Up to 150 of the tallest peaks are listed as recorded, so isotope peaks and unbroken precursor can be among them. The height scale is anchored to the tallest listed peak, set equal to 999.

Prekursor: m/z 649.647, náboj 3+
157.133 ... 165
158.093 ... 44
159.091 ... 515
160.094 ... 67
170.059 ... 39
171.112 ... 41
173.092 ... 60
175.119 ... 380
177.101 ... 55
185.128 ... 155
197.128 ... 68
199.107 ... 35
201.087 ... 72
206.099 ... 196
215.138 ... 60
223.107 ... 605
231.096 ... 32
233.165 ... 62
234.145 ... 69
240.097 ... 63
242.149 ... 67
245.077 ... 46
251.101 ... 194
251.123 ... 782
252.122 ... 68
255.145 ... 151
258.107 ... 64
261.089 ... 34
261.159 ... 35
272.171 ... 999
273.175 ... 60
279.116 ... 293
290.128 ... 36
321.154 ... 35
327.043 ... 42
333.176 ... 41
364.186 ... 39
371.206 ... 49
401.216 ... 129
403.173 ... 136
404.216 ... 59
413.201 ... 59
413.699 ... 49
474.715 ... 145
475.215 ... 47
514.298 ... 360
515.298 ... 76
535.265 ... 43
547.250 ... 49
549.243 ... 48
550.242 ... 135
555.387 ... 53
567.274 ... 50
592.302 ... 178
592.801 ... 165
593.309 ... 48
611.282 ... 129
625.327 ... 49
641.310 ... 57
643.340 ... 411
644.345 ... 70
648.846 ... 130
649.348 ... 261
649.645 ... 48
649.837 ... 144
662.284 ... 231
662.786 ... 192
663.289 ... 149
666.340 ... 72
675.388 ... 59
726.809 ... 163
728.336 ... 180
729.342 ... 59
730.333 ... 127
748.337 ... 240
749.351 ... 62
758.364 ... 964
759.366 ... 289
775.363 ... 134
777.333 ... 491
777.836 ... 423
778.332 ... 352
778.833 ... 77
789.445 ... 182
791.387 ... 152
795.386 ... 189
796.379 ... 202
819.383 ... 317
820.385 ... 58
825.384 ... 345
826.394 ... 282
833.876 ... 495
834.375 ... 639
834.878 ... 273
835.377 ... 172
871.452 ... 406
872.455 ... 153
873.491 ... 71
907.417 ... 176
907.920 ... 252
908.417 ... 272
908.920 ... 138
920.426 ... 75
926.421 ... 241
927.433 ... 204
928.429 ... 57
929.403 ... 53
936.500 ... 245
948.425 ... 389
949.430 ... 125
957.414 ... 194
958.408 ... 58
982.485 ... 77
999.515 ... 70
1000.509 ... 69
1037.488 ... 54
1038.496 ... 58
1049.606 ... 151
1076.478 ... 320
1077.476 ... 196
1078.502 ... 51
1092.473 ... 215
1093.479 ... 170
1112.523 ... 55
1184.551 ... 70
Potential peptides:
  MDRFPTAEQLDELEPR, 99%
Modified residues: none
Monoisotopic mass: 1945.9204 Da
Intensity explained: 34%
Cleavages seen: 12 of 15
Precursor neutral mass: 1945.919 Da
Identified fragments: 158.093 is y1-NH3, 175.119 is y1, 255.145 is y2-NH3, 272.171 is y2, 273.175 is y2 iso1, 401.216 is y3, 403.173 is b3, 474.715 is b8^2, 475.215 is b8^2 iso1, 514.298 is y4, 515.298 is y4 iso1, 550.242 is b4, 625.327 is y5-H2O, 643.340 is y5, 644.345 is y5 iso1, 649.645 is precursor^3, 730.333 is b6-H2O, 748.337 is b6, 758.364 is y6, 759.366 is y6 iso1, 791.387 is a7, 819.383 is b7, 820.385 is b7 iso1, 871.452 is y7, 872.455 is y7 iso1, 920.426 is a8, 948.425 is b8, 949.430 is b8 iso1, 982.485 is y8-NH3, 999.515 is y8, 1076.478 is b9, 1077.476 is b9 iso1

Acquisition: Source species: Pseudomonas aeruginosa PAO1. Conditions of this sample: material: cells; medium: M9 minimal medium; time: 16 h (mid-log phase). Protease used: trypsin. The instrument in this experiment was Q Exactive.